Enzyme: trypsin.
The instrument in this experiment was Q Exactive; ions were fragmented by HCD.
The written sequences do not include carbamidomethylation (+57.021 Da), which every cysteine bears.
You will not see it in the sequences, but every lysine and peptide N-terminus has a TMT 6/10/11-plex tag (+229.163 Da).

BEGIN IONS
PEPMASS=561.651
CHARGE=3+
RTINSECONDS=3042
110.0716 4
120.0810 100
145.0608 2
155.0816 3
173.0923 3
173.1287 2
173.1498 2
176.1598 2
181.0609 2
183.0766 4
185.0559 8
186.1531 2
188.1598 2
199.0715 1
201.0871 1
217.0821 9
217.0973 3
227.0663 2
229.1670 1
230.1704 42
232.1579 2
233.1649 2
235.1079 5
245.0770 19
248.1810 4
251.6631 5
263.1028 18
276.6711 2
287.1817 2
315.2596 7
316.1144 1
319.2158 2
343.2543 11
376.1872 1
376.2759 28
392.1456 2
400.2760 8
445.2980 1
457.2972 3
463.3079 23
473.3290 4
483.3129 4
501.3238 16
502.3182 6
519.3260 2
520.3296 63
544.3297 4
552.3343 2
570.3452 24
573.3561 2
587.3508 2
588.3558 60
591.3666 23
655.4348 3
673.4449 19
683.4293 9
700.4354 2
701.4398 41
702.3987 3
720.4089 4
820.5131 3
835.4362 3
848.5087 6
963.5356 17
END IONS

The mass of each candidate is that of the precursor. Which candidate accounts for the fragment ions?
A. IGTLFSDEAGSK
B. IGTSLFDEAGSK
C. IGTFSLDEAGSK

Candidate B, IGTSLFDEAGSK.

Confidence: firm, 99%
Matched peaks:
- y1, 376.2759
- y2, 463.3079
- y2++, 232.1579
- y3, 520.3296
- y4, 591.3666
- y5, 720.4089
- y6, 835.4362
- b1, 343.2543
- b2, 400.2760
- b3, 501.3238
- b4, 588.3558
- b5, 701.4398
- b6, 848.5087
- b7, 963.5356
- y2-H2O, 445.2980
- y3-H2O, 502.3182
- y3-H2O++, 251.6631
- y4-H2O, 573.3561
- y4-H2O++, 287.1817
- y5-H2O, 702.3987
- b3-H2O, 483.3129
- b4-H2O, 570.3452
- b5-H2O, 683.4293
- a1, 315.2596
- a3, 473.3290
- a5, 673.4449
- a6, 820.5131
- int. GS, 145.0608
- int. EA-CO, 173.0923
- int. EA-H2O, 183.0766
- int. EA, 201.0871
- int. DE-CO, 217.0821
- int. DE-H2O, 227.0663
- int. FD-CO, 235.1079
- int. DE, 245.0770
- int. FD, 263.1028
- int. DEA, 316.1144
- int. LFD, 376.1872
- int. FDE, 392.1456
- imm(F), 120.0810
- cleaved tag, 230.1704